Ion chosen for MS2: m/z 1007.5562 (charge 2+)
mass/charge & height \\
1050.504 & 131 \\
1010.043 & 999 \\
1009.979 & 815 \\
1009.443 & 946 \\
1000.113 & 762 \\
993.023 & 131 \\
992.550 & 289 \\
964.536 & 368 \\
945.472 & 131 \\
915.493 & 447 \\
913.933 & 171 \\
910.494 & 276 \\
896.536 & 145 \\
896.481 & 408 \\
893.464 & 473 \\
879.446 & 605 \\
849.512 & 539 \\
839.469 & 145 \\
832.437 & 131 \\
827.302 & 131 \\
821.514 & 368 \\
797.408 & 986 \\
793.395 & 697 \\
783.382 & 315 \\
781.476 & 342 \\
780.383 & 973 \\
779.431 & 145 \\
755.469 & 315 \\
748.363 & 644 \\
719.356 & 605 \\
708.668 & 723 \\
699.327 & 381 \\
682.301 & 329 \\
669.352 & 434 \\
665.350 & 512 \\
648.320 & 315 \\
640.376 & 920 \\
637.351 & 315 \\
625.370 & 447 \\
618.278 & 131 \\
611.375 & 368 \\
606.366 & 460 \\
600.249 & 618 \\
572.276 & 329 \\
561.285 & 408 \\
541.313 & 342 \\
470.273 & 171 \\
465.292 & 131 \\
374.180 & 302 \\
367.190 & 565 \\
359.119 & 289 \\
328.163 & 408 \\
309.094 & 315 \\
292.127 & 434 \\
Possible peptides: {"AKGGQVVLLTNTLASPSTEK": 0.90}
Molecular formula: C87H152N24O30 | Calculated monoisotopic mass: 2013.1106 Da | Order not shown by the fragments: A1-V6, L8-T12, P16-K20
Assignments: 561.285 is y5; 648.320 is y6; 719.356 is y7; 832.437 is y8; 541.313 is b6; 640.376 is b7; 849.512 is b9-NH3

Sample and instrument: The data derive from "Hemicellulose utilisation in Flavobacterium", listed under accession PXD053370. The biological source of the sample is Flavobacterium sp. F52. Whole-cell proteomics of Flavobacterium strains grown on xyloglucan versus glucose as sole carbon source to identify the machinery for xyloglucan utilisation. Triplicate cultures were compared by label-free quantification, revealing an induced polysaccharide utilisation locus (XyGUL). Recorded for this sample: material: whole cells; medium: minimal A medium with glucose. Peptides were generated by digestion with trypsin. Mass spectrometer used: Orbitrap Fusion.